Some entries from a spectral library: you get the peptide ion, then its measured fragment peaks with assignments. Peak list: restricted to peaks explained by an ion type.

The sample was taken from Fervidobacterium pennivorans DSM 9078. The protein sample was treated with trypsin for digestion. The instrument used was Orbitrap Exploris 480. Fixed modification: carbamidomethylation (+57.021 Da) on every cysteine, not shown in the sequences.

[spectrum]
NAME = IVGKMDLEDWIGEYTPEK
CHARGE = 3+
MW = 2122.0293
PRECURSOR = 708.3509
# m/z;height;annotation
129.102;33;y1-H2O
136.076;37;imm Y
147.113;11;y1
159.091;100;imm W
185.165;47;a2
213.159;18;b2
373.208;74;y3
474.256;18;y4
492.250;7;b9-H2O(2+)
637.316;7;y5
766.355;12;y6
789.343;20;y13-NH3(2+)
823.384;94;y7
936.471;21;y8
1001.492;39;b9
1187.581;16;b10
ID confidence: very high, 99%